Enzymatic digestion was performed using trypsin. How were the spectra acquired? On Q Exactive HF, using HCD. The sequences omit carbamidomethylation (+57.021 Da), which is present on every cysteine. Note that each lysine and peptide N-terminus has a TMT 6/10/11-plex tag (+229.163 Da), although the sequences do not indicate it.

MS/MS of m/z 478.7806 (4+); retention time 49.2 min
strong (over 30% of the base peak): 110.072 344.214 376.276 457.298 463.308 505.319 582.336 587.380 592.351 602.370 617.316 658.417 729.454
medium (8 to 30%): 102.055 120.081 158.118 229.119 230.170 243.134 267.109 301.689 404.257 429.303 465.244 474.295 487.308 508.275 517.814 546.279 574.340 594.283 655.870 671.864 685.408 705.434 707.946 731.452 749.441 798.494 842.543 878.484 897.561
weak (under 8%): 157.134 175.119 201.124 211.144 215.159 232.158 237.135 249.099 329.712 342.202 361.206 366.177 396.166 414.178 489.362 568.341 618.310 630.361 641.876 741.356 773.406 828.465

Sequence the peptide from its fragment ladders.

Precursor record: m/z 478.7806 | charge 4+ | neutral mass 1911.093 Da.

Starting from water plus a proton (19.018), the y series reads from the C-terminus:
y1 376.276: +357.258 = K(+229.16)
y2 505.319: +129.043 = E
y3 602.370: +97.051 = P
y4 749.441: +147.071 = F
y5 878.484: +129.043 = E
End of the y ladder to MH+: 1033.62 = a gap, not read here

b series | from N-terminus | start H+ (1.007):
b1 344.214: +343.207 = N with the terminal +229.16
b2 457.298: +113.084 = L/I
b4 685.408: +228.110 = a mass that would fit D + L/I, or E + V, or M + P
b5 798.494: +113.086 = L/I
b6 897.561: +99.067 = V

The complement of y 878.484 lies 137.06 from b 897.561: H

So far the sequence reads NL<gap 228.110>LVHEFPEK, with masses in place of the unread parts. Leu and Ile weigh the same, so both are written L.

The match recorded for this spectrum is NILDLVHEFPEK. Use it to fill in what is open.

The gap of 228.110 is LD, calculated 228.111.
Its calculated mass is 1911.087 Da, and the precursor gives 1911.093.

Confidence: 99%
Marked peaks: 102.06 (imm. E), 110.07 (imm. H), 120.08 (imm. F), 201.12 (internal LD-28), 229.12 (internal LD), 230.17 (tag ion), 237.14 (internal VH), 249.10 (internal HE-18), 267.11 (internal HE), 301.69 (y3^2), 342.20 (internal ILD), 344.21 (b1), 366.18 (internal VHE), 376.28 (y1), 396.17 (internal HEF-18), 414.18 (internal HEF), 429.30 (a2), 457.30 (b2), 465.24 (internal DLVH), 487.31 (y2-18), 505.32 (y2), 508.28 (y6^2), 517.81 (b7^2), 582.34 (b8^2), 602.37 (y3), 655.87 (b9^2), 671.86 (y9^2), 685.41 (b4), 749.44 (y4), 798.49 (b5), 878.48 (y5), 897.56 (b6)